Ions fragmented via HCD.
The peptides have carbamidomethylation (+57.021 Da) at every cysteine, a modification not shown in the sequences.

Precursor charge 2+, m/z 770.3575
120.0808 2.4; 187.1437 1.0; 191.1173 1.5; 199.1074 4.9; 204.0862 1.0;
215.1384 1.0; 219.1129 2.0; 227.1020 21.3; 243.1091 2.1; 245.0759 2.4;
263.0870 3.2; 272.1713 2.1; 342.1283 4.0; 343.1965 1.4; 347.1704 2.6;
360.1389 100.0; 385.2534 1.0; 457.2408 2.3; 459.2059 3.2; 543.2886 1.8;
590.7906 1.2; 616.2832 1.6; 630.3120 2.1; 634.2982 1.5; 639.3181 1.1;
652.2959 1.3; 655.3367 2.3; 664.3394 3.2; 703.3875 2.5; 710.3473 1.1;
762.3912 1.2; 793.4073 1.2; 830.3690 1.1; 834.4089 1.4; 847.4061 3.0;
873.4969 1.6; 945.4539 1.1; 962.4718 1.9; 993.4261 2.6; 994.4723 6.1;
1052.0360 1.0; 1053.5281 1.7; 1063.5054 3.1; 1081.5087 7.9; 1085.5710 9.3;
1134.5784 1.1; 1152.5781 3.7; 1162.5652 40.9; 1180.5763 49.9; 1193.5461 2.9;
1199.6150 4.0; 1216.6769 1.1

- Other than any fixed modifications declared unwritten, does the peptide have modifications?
  No, none to report.

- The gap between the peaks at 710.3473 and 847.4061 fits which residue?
  It works out to 137.0588, which fits histidine (H) (residue mass 137.0589).

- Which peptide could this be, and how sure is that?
  FAQSLYHFSVPED
Assignment confidence: 99%

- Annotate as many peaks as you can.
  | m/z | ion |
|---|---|
| 263.09 | y2 |
| 360.14 | y3 |
| 459.21 | y4 |
| 830.37 | y7 |
| 993.43 | y8 |
| 1193.55 | y10 |
| 219.11 | b2 |
| 347.17 | b3 |
| 710.35 | b6 |
| 847.41 | b7 |
| 994.47 | b8 |
| 1081.51 | b9 |
| 1180.58 | b10 |
| 590.79 | b10^2+ |
| 639.32 | b11^2+ |
| 245.08 | y2-H2O |
| 342.13 | y3-H2O |
| 652.30 | y11-H2O^2+ |
| 1063.51 | b9-H2O |
| 1162.57 | b10-H2O |
| 630.31 | b11-H2O^2+ |
| 191.12 | a2 |
| 1152.58 | a10 |
| 199.11 | internal PE-CO |
| 227.10 | internal PE |
| 120.08 | F immonium |

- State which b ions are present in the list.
  b2, b3, b6, b7, b8, b9, b10 and b11.

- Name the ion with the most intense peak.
  m/z 360.1389 is identified as y3, representing the last 3 residues (PED), charge 1+.

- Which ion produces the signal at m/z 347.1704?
  The peak at m/z 347.1704 is b3: the first 3 residues (FAQ), charge 1+.

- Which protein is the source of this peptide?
  Cadherin-8 (CDH8, P55286), residues 276 to 288.